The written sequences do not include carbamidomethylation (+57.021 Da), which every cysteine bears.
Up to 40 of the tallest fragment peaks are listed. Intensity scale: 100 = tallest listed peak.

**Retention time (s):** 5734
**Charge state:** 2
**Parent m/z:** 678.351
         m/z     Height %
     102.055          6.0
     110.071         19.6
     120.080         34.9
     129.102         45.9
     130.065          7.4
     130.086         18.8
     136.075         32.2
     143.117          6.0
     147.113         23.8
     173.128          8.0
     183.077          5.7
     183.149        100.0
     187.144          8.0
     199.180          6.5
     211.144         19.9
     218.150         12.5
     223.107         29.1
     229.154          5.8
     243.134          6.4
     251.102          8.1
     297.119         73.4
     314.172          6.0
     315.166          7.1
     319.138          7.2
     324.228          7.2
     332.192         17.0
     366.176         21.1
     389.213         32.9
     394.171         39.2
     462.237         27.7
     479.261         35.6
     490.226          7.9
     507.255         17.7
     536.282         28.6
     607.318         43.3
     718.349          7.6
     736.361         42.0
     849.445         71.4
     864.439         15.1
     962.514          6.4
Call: [Gln->pyro-Glu]-QANPLLEAFGNAK
Est. probability: 50%
Close rivals: [Gln->pyro-Glu]-QANPILEAFGNAK (50%)
Peak identities for the leading candidate:
mz,ion
102.055,immonium E
120.080,immonium F
129.102,y1-H2O
130.086,y1-NH3
147.113,y1
183.077,b2
183.149,internal PL-CO
211.144,internal PL
218.150,y2
243.134,internal LE
297.119,b3
314.172,internal LEA
315.166,y3-NH3
319.138,internal FGN
324.228,internal PLL
332.192,y3
366.176,a4
389.213,y4
394.171,b4
479.261,a5
490.226,b5-NH3
507.255,b5
536.282,y5
607.318,y6
718.349,y7-H2O
736.361,y7
849.445,y8

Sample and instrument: Sample organism: Homo sapiens. Sample conditions: clinical group: rheumatoid arthritis; material: CD8+ T cells; method: LC-MS/MS Q Exactive. Fragment ions were generated by HCD.